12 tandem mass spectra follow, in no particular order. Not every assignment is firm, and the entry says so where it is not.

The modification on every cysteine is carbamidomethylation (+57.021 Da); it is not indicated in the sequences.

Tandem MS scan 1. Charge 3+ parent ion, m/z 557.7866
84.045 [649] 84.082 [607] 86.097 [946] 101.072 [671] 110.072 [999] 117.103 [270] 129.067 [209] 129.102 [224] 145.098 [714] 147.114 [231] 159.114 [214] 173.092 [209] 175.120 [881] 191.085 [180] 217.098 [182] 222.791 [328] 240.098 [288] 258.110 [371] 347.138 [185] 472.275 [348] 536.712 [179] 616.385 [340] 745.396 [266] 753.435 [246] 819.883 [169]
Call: none found

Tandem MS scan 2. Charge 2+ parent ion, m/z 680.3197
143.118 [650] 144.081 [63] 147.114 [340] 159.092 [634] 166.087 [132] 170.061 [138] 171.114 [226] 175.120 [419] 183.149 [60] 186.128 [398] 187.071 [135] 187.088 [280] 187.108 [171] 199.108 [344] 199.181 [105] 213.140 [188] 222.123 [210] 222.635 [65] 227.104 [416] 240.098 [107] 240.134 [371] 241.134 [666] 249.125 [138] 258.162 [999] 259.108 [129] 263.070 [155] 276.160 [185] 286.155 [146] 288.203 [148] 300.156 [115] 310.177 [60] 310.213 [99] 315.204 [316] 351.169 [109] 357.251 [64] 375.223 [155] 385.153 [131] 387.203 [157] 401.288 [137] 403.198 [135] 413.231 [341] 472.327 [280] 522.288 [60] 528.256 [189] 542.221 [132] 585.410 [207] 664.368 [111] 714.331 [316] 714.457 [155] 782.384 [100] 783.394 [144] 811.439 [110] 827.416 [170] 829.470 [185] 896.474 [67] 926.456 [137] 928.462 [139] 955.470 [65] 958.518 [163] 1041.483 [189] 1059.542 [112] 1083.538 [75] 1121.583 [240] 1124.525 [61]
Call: not identified

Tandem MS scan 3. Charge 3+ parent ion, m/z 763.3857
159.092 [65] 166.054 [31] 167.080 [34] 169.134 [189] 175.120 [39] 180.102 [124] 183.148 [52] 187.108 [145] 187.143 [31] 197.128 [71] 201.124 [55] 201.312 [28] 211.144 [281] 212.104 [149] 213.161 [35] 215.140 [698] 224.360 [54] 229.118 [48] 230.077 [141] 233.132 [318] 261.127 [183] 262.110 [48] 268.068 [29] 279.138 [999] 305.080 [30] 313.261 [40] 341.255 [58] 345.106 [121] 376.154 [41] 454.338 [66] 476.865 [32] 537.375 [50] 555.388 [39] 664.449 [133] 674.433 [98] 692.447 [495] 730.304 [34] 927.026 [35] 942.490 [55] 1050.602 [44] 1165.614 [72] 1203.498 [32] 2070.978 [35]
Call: not identified

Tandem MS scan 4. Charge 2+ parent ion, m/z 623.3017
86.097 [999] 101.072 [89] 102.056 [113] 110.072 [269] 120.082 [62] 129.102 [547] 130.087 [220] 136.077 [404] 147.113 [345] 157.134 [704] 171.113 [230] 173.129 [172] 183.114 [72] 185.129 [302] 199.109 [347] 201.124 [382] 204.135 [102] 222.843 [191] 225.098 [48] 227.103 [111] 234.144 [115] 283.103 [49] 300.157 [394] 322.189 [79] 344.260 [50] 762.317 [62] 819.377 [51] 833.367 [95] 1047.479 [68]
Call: ALDIADEDAQGK - 0.90
Precursor error: +0.3 ppm | Protein match: F1-ATP synthase assembly protein (SMACR_01354, A0A8S8ZXD7) | Order not fixed by the main ion series: A1-L2, A5-Q10
Ions assigned: 86.097 (L/I immonium), 157.134 (a2), 129.102 (y1-H2O), 300.157 (b3), 147.113 (y1), 185.129 (b2), 130.087 (y1-NH3), 102.056 (E immonium), 204.135 (y2), 833.367 (y8), 101.072 (Q immonium)

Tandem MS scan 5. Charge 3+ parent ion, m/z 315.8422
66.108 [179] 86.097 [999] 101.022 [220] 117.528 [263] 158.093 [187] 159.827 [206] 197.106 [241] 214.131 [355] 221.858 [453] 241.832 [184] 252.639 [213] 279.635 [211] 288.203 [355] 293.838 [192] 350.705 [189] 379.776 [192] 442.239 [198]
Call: GRLDSELR - 0.45 or another sequence or form - 0.55
Ions assigned: 86.097 (L/I immonium), 288.203 (y2), 214.131 (b2), 197.106 (b2-NH3), 252.639 (y4++), 442.239 (b4), 158.093 (y1-NH3)

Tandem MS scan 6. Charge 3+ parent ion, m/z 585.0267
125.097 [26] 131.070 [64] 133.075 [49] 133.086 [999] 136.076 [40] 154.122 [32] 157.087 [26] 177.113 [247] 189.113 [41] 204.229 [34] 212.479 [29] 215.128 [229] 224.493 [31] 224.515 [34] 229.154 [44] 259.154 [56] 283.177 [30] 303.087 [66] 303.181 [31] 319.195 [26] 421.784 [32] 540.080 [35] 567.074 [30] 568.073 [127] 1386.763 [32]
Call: VLLLDALLRQTTQLR - 0.40 or another sequence or form - 0.60
Ions assigned: 259.154 (y4++)

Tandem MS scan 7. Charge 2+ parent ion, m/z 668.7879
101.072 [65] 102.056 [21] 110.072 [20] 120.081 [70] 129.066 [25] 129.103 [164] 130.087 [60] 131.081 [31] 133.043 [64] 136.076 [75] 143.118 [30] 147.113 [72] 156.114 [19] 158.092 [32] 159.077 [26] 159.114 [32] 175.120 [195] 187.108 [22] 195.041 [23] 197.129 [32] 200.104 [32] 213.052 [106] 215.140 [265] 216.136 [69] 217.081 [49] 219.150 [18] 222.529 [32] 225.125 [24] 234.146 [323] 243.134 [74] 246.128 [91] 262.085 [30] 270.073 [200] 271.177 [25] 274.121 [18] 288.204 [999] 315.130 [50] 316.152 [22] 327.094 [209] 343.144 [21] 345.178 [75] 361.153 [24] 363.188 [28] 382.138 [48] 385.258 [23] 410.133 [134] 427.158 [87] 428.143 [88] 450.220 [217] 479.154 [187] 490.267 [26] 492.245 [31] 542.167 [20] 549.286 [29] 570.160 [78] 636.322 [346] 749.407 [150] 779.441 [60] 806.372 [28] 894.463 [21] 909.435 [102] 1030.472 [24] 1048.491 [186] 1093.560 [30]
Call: not identified

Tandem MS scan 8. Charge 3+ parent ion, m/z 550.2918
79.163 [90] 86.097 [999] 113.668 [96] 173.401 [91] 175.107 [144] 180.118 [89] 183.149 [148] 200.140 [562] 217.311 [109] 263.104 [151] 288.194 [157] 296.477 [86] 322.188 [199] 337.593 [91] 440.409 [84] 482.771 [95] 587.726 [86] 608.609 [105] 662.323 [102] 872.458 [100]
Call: IAHNKPQPTDATDLK - 0.30 or another sequence or form - 0.70
Ions assigned: 86.097 (L/I immonium), 322.188 (b3), 662.323 (y6)

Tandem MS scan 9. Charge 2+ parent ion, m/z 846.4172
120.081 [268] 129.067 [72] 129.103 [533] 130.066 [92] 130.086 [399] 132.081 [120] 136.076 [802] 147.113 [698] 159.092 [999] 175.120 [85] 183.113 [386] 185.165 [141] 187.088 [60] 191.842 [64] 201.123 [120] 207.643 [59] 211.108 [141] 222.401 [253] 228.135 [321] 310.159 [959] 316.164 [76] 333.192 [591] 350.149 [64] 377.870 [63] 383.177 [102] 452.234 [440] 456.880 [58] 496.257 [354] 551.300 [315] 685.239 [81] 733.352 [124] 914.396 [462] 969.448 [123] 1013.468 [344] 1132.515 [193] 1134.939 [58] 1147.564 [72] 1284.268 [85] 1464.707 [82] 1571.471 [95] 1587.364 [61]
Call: unidentified

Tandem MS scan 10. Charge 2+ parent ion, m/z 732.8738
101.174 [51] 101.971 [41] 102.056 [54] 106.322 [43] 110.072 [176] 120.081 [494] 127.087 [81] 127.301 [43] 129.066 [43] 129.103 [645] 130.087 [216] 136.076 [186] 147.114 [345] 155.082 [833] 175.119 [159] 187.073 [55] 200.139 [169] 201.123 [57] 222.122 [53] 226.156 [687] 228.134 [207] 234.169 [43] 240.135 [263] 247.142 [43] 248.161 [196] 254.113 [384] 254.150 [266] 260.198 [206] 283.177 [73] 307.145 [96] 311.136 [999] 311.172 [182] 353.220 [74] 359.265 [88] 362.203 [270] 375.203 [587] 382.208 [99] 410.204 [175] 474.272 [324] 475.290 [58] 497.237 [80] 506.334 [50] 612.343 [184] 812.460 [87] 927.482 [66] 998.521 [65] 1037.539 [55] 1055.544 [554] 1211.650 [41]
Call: not identified

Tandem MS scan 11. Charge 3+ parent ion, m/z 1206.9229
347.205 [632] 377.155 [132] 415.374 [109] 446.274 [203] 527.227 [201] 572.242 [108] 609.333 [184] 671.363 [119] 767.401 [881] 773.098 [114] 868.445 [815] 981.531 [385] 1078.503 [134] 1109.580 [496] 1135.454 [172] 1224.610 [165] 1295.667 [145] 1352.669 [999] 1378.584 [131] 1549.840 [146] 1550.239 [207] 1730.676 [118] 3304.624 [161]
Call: unknown

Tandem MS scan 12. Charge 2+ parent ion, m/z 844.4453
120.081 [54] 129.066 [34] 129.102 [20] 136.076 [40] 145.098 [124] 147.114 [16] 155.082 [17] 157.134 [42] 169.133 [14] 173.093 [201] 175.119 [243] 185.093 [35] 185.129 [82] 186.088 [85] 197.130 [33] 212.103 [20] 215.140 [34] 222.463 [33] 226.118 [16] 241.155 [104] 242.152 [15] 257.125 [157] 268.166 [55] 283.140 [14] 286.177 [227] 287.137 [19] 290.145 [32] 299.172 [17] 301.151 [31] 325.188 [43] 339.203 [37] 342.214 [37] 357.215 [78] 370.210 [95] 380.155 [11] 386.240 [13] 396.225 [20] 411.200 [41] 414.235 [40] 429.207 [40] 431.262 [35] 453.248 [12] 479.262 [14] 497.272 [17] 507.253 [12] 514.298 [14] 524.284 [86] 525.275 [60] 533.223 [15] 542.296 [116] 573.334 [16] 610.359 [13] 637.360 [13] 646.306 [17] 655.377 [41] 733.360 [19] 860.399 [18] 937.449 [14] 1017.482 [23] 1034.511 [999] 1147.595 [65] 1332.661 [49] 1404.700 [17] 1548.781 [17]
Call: none found

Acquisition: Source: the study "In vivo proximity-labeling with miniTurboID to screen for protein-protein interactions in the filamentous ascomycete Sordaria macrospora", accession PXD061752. Organism(s): Sordaria macrospora. Mycelium grown 3 days in BMM, biotin pulse; lysis, Strep-Tactin affinity capture of biotinylated proteins, SDS-PAGE, in-gel trypsin digestion, C18 StageTips; nanoLC C18 on Q Exactive HF, data-dependent top10 HCD; MaxQuant LFQ. The digesting enzyme was trypsin. These spectra were measured on Q Exactive HF. These are deconvoluted peaks, so an ion of higher charge, the precursor included, can appear at its 1+ m/z.